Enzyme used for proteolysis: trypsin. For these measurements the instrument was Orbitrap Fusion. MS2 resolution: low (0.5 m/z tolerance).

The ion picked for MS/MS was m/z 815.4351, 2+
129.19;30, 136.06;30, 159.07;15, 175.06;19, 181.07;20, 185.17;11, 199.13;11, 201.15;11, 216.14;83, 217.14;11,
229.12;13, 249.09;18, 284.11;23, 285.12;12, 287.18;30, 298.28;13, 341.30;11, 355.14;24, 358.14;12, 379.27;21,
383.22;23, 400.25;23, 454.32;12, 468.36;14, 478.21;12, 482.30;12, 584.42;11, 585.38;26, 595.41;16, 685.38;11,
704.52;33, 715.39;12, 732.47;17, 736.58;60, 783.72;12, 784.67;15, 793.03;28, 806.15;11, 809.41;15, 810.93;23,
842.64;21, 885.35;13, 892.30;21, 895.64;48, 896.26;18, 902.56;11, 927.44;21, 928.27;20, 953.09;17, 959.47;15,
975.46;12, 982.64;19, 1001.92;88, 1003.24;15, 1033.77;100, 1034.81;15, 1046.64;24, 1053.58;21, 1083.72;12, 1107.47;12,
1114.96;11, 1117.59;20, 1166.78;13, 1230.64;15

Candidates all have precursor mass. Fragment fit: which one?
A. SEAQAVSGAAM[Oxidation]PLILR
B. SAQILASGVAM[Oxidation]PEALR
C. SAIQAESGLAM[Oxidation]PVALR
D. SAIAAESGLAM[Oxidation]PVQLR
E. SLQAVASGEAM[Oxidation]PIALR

SAQILASGVAM[Oxidation]PEALR, labeled B. For the b and y ions, the match counts are 2 for A, 13 for B, 6 for C, 3 for D and 5 for E.

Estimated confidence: 0.99
Assignments:
m/z 736.58: y14^2+
m/z 287.18: b3
m/z 585.38: y5
m/z 1046.64: y10
m/z 400.25: b4
m/z 383.22: b4-NH3
m/z 1117.59: y11
m/z 175.06: y1
m/z 732.47: y6
m/z 159.07: b2
m/z 959.47: y9
m/z 809.41: b9-H2O
m/z 1230.64: y12
m/z 715.39: y6-NH3
m/z 902.56: y8
m/z 584.42: b6
m/z 341.30: y3-H2O